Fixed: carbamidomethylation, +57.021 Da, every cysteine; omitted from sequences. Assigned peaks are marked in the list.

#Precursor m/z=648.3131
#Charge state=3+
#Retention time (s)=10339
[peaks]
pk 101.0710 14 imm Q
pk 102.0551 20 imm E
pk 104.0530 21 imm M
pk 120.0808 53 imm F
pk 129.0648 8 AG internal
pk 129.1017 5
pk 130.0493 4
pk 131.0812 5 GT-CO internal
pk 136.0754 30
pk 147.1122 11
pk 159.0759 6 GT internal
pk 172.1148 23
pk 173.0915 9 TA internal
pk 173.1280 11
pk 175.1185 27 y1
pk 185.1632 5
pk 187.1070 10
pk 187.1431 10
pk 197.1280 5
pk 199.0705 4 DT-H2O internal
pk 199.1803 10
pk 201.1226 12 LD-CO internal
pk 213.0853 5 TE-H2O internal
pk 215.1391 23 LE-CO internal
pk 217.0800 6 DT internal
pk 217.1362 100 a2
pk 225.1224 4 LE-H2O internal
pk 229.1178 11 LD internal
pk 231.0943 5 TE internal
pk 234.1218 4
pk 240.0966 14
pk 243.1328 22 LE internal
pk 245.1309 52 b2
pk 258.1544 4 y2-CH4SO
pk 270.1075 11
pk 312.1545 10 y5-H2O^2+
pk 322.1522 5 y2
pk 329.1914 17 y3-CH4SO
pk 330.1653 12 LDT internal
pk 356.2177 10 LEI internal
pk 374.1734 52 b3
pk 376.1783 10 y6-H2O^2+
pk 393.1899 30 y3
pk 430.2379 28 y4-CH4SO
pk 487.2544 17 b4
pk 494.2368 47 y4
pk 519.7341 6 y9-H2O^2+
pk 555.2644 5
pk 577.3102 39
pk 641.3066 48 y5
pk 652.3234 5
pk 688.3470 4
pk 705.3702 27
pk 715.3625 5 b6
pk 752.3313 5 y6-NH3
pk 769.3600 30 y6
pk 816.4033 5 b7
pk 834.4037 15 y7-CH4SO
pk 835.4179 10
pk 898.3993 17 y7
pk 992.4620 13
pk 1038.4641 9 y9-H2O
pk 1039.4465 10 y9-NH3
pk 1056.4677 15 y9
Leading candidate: MLEILDTAGTEQFTAM[Oxidation]R (99%)
PTMs: oxidation on M16; Calculated monoisotopic mass: 1941.9176 Da; Order taken from the database: M1-L2, L5-D6, G9-T10

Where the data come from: The sample originates from Homo sapiens. Sample details: material: colorectal tissue, microdissected cells (FFPE); clinical group: normal mucosa. These are HCD spectra.